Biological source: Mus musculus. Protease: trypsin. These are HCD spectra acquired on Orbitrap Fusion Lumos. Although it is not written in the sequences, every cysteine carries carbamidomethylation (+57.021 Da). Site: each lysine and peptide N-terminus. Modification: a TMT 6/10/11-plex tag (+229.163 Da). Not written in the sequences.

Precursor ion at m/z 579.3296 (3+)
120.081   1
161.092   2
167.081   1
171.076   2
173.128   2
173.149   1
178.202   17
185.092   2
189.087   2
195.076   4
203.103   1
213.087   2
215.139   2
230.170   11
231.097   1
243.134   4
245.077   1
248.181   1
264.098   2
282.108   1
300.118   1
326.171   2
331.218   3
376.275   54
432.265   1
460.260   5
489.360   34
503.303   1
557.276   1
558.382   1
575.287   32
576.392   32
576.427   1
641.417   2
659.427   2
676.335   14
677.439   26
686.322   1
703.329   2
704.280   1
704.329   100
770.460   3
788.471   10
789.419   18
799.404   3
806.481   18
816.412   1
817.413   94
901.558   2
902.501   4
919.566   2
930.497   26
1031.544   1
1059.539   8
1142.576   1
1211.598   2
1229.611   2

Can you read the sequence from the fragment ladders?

The precursor, m/z 579.3296 with charge state 3+, has neutral mass 1734.967 Da.

Reading from the C-terminal end, the y series starts at water plus a proton (19.018):
y1 376.275: +357.257 = K(+229.16)
y2 489.360: +113.085 = L/I
y3 576.392: +87.032 = S
y4 677.439: +101.047 = T
y5 806.481: +129.042 = E
y6 919.566: +113.085 = L/I
Step from the last y ion to MH+: 816.41 = an open gap

b ions, from the N-terminus, starting at a proton (1.007):
b1 331.218: +330.211 = T with the terminal +229.16
b2 460.260: +129.042 = E
b3 575.287: +115.027 = D
b4 704.329: +129.042 = E
b5 817.413: +113.084 = L/I
b6 930.497: +113.084 = L/I
b7 1059.539: +129.042 = E

We match the spectrum to TEDELLETSLK, calculated mass 1734.966 Da. Note that the steps do not separate L from I.

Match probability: 0.99
Matched peaks:
mz,ion
376.275,y1
489.360,y2
576.392,y3
677.439,y4
806.481,y5
919.566,y6
331.218,b1
460.260,b2
575.287,b3
704.329,b4
817.413,b5
930.497,b6
1059.539,b7
558.382,y3-H2O
659.427,y4-H2O
788.471,y5-H2O
901.558,y6-H2O
557.276,b3-H2O
686.322,b4-H2O
799.404,b5-H2O
1142.576,b8-H2O
1229.611,b9-H2O
432.265,a2
676.335,a4
789.419,a5
902.501,a6
1031.544,a7
161.092,internal TS-CO
171.076,internal TS-H2O
189.087,internal TS
203.103,internal ET-CO
213.087,internal ET-H2O
215.139,internal EL-CO
231.097,internal ET
243.134,internal EL
245.077,internal ED
230.170,intact tag